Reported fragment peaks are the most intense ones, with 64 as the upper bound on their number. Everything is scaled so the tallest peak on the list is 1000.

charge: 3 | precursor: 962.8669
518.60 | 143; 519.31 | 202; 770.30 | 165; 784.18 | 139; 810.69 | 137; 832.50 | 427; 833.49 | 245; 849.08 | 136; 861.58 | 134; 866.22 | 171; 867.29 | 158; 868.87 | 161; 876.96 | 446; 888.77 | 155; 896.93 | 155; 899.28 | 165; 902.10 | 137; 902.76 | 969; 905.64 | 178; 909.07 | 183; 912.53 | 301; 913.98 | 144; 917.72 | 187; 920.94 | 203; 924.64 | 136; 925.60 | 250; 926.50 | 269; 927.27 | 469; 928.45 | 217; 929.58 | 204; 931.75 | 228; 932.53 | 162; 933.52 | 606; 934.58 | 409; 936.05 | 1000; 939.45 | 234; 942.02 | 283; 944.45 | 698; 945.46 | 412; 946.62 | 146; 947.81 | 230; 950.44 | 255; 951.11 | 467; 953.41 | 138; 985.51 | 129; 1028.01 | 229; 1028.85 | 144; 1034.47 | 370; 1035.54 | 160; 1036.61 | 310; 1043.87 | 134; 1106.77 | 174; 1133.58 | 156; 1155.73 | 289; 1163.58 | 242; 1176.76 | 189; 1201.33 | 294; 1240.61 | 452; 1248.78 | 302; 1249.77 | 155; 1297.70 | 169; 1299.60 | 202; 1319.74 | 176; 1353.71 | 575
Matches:
  TLKELGLVDGQELAVADVTTPQTVLFK with an M+1 precursor	highly likely
Source protein: NEDD8-activating enzyme E1 catalytic subunit (Uba3, Q8C878); Position in protein: 432-458; Species: Mus musculus; Observed mass: 2885.579 Da (M+1 peak)
Peak identities: 933.52 -> y(8), 1240.61 -> b(24)^2, 876.96 -> b(17)^2, 832.50 -> y(7), 934.58 -> y(8)+i, 1034.47 -> y(9), 1248.78 -> y(11), 926.50 -> b(18)^2, 833.49 -> y(7)+i, 1028.01 -> b(20)^2, 917.72 -> b(18)-H2O^2, 1319.74 -> y(12), 1035.54 -> y(9)+i, 1133.58 -> y(10), 1249.77 -> y(11)+i, 784.18 -> b(15)^2, 810.69 -> b(16)-H2O^2

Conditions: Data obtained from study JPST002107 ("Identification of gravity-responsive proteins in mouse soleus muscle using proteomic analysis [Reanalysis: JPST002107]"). Origin (species): Mus musculus. Proteolysis was carried out with trypsin. How were the spectra acquired? On LTQ Orbitrap Elite, using CID. Fragment masses are of low resolution, good to about 0.5 m/z.